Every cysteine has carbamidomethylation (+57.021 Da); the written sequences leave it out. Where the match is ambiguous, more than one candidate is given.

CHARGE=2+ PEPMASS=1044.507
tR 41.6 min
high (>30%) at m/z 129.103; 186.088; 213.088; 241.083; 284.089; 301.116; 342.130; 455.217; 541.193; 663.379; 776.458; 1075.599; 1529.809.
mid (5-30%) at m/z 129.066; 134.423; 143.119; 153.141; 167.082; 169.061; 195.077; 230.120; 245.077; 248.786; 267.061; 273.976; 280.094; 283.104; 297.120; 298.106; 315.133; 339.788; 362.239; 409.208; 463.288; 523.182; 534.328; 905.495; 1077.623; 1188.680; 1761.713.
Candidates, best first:
  EEGQDPDEIGIELEATSKK (0.99)
Theoretical neutral mass: 2086.9906 Da | Explained intensity: 72% | From protein: Scaffold attachment factor B2 (SAFB2, Q14151) | Taxon: Homo sapiens | Precursor neutral mass: 2086.999 Da
Peak labels:
- 129.103: y_1-H2O
- 186.088: int GQ
- 213.088: int DP
- 241.083: b_2-H2O
- 245.077: int DE
- 297.120: int EGQ-H2O
- 298.106: b_3-H2O
- 301.116: int GQD
- 315.133: int EGQ
- 342.130: int PDE
- 362.239: y_3
- 455.217: int PDEI
- 463.288: y_4
- 534.328: y_5
- 541.193: b_5-H2O
- 663.379: y_6
- 776.458: y_7
- 905.495: y_8
- 1075.599: y_10
- 1188.680: y_11
- 1529.809: y_14

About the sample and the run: Taxonomy: Homo sapiens. Enzyme used for proteolysis: trypsin. How were the ions fragmented? By HCD.